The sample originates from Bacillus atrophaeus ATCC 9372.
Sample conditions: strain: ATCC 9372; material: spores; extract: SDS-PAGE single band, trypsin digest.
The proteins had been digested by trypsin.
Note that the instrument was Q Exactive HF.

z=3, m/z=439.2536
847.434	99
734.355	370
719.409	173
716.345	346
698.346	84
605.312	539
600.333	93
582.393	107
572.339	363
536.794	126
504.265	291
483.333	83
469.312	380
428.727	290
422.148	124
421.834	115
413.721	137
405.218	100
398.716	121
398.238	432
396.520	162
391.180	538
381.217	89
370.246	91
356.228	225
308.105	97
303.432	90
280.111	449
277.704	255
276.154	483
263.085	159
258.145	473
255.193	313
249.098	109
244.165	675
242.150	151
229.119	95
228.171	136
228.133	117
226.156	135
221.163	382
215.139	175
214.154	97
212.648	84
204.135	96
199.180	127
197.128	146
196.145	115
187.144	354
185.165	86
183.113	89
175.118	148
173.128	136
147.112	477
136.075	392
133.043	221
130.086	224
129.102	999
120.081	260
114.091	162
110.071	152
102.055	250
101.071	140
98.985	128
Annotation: [(129.102, "y1-H2O"), (605.312, "y5"), (391.180, "y3"), (276.154, "y2"), (147.112, "y1"), (258.145, "y2-H2O"), (469.312, "b4"), (734.355, "y6"), (716.345, "y6-H2O"), (504.265, "y4"), (102.055, "imm. E"), (356.228, "b3"), (130.086, "y1-NH3"), (101.071, "imm. Q"), (228.171, "b2"), (226.156, "b4-H2O++"), (582.393, "b5"), (847.434, "y7"), (600.333, "y10-NH3++"), (370.246, "internal KQI")]
First choice: VKQILETIDEK (very high, 99%)
Calculated mass: 1314.7395 Da
Precursor mass error: -0.4 ppm
Explained intensity: 44%
Source protein: Dihydrolipoamide acetyltransferase component of pyruvate dehydrogenase complex (BATR1942_10320, A0ABM5LYI3)
Residues: 406-416
Measured neutral mass: 1314.739 Da